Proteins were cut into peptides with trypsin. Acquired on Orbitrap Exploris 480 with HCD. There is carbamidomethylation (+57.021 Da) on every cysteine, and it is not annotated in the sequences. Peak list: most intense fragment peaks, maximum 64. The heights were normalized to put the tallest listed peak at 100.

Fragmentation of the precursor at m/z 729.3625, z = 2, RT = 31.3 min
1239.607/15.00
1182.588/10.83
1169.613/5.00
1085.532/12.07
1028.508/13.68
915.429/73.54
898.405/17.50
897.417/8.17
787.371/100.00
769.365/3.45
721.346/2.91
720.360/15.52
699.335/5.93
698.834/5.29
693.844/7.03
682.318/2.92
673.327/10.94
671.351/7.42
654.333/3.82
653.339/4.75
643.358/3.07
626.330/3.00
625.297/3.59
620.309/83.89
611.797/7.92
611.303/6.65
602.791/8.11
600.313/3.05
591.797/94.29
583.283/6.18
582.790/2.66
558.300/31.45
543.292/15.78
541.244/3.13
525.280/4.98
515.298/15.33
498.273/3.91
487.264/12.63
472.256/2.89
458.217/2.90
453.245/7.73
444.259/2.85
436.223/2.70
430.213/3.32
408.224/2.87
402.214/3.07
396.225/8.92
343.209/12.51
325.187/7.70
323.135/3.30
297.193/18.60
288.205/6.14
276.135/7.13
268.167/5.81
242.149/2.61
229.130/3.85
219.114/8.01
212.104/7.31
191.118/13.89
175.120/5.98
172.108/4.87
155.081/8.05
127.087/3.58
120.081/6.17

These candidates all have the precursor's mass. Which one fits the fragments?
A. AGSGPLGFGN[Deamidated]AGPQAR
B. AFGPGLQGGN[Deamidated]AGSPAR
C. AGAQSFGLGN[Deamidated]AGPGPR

It's B: AFGPGLQGGN[Deamidated]AGSPAR.

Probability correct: 99%
Fragment annotation: 120.081 immonium F | 127.087 internal GP-CO | 155.081 internal GP | 175.120 y1 | 191.118 a2 | 212.104 internal GPG | 219.114 b2 | 229.130 y2-NH3 | 242.149 internal LQ | 268.167 internal PGL | 276.135 b3 | 325.187 internal GPGL | 343.209 y3 | 396.225 internal PGLQ | 402.214 a5 | 430.213 b5 | 453.245 internal PGLQG | 458.217 y10(2+) | 487.264 y5 | 515.298 a6 | 525.280 b6-H2O | 543.292 b6 | 558.300 y6 | 582.790 y13-H2O(2+) | 583.283 y13-NH3(2+) | 591.797 y13(2+) | 611.303 y14-H2O(2+) | 611.797 y14-NH3(2+) | 620.309 y14(2+) | 643.358 a7 | 653.339 b7-H2O | 671.351 b7 | 673.327 y7 | 693.844 y15(2+) | 720.360 precursor-H2O(2+) | 769.365 y9-H2O | 787.371 y9 | 897.417 y10-H2O | 898.405 y10-NH3 | 915.429 y10 | 1028.508 y11 | 1085.532 y12 | 1182.588 y13 | 1239.607 y14